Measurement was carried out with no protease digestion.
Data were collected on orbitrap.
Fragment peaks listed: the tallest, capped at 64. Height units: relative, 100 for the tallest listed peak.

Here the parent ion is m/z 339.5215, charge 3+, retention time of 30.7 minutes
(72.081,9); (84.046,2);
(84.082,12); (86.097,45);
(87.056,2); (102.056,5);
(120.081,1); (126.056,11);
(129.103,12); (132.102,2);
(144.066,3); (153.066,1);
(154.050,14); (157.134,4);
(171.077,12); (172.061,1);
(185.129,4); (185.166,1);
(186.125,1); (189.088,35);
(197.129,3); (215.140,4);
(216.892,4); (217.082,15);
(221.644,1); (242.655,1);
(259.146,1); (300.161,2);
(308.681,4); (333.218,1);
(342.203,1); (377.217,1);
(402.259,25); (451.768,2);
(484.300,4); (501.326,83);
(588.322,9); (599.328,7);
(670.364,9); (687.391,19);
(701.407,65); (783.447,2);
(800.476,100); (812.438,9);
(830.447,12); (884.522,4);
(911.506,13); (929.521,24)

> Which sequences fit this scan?
1. SELADARRV, 99%

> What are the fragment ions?
y4: 501.326
y5(2+): 308.681
y6: 687.391
y7: 800.476
y8: 929.521
b2: 217.082
y4-NH3: 484.300
y4-NH3(2+): 242.655
y5-NH3: 599.328
y6-NH3: 670.364
y7-NH3: 783.447
y8-H2O: 911.506
a2: 189.088
LA-CO internal: 157.134
LA internal: 185.129
imm V: 72.081
imm E-H2O: 84.046
imm L/I: 86.097
imm E: 102.056